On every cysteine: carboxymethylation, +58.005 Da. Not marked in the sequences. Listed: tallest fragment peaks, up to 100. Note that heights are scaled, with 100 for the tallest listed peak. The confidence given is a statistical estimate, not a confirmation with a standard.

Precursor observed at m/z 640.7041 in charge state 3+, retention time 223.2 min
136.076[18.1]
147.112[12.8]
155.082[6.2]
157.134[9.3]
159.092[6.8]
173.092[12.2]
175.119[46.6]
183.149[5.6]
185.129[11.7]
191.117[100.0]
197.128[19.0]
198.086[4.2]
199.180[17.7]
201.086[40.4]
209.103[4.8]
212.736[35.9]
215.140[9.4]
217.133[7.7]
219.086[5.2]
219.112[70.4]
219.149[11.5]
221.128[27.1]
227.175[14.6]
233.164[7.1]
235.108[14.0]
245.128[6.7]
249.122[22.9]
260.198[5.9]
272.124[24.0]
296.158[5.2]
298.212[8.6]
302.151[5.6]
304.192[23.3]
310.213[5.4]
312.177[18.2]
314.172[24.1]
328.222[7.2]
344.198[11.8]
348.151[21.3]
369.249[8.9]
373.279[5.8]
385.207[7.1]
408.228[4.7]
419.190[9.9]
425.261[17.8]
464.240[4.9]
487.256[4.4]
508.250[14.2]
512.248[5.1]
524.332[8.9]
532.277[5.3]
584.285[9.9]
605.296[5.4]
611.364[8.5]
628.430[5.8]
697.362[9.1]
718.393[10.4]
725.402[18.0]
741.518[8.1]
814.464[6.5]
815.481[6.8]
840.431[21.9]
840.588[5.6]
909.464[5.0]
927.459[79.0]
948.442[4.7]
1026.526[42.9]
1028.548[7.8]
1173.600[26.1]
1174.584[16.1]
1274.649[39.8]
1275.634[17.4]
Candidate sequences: {"AHVEAPIAGSM[Oxidation]VLAAILLK": 0.99}
Theoretical neutral mass: 1919.0914 Da | Matched intensity: 16% | Source protein: NADH-ubiquinone oxidoreductase chain 4 (ND4, E1CJB8) | Protein positions: 218-236 | Organism: Callithrix jacchus | Stretches of unproven order: A1-H2, V3-E4, A8-M11, A14-I16
Marked peaks: 147.112 (y1), 260.198 (y2), 373.279 (y3), 628.430 (y6), 741.518 (y7), 840.588 (y8), 209.103 (b2), 219.112 (b4++), 508.250 (b5), 605.296 (b6), 718.393 (b7), 1274.649 (b13-H2O)

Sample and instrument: The study's record names Callithrix jacchus and Mus musculus. Experimental condition: health: normal; time: adult; extract: postsynaptic density fraction. Protease for the digest: trypsin. MS instrument: Q Exactive HF-X | fragmentation: HCD.